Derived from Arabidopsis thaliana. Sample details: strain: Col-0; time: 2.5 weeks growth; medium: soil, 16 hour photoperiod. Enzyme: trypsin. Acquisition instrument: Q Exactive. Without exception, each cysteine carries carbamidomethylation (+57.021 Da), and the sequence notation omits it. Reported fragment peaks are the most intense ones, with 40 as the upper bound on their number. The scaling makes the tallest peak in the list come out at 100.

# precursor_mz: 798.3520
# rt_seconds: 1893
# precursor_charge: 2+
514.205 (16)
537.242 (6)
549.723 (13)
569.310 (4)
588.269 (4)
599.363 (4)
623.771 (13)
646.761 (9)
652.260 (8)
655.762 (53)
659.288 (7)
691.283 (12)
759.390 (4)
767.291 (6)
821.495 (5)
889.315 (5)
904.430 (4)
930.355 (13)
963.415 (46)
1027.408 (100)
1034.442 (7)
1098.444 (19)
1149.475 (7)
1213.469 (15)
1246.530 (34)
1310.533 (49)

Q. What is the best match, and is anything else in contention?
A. {"ITAPDAPYDDDQM[+15.9949]K": "near certain"}

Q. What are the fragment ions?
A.
514.21 → y8(2+)
537.24 → y4
549.72 → y9(2+)
623.77 → y11-CH4SO(2+)
646.76 → y11-H2O(2+)
652.26 → y5
655.76 → y11(2+)
659.29 → y12-CH4SO(2+)
691.28 → y12(2+)
767.29 → y6
930.36 → y7
1027.41 → y8
1034.44 → y9-CH4SO
1098.44 → y9
1149.48 → y10-CH4SO
1213.47 → y10
1246.53 → y11-CH4SO
1310.53 → y11

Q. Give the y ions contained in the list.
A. y4, y5, y6, y7, y8, y9, y10, y11 and y12.

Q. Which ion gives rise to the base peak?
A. Identity of m/z 1027.408: y8 - the last 8 residues (PYDDDQMK), charge 1+.